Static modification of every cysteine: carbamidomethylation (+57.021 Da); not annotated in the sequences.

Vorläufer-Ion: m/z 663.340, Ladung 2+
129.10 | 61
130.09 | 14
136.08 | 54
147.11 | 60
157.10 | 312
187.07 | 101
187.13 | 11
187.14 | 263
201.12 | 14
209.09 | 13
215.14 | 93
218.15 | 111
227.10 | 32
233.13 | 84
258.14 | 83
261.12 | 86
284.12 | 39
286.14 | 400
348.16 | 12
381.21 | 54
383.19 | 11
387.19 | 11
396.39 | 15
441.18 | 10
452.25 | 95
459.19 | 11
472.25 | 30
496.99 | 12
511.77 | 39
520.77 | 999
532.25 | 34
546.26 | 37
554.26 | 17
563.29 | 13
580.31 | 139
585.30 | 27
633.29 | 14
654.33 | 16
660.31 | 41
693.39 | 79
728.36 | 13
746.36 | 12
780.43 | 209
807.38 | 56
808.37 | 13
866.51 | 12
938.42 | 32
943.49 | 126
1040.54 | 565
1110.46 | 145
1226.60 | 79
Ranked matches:
* VGEPYSIQAYAK, 99%
Calculated monoisotopic mass: 1324.6663 Da; Explained intensity: 83%; Bonds covered: 11 of 11; Taxon: Homo sapiens; Neutral mass: 1324.665 Da; Order not fixed by the main ion series: none
Labelled peaks: y(1) 147.11, y(2) 218.15, y(3) 381.21, y(4) 452.25, y(5) 580.31, y(6) 693.39, y(7) 780.43, y(8) 943.49, y(8)++ 472.25, y(9) 1040.54, y(9)++ 520.77, y(10)++ 585.30, y(11) 1226.60, b(2) 157.10, b(3) 286.14, b(4) 383.19, b(5) 546.26, b(6) 633.29, y(1)-NH3 130.09, y(2)-NH3 201.12, y(5)-NH3 563.29, y(9)-H2O++ 511.77, b(7)-H2O 728.36, a(2) 129.10, a(3) 258.14, int. GE 187.07, int. EP-H2O 209.09, int. EP 227.10, int. PY-CO 233.13, int. PY 261.12, int. GEP 284.12, int. PYS 348.16, imm(Y) 136.08

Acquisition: The material is from Homo sapiens. Digestion: trypsin. Precursors were fragmented using HCD.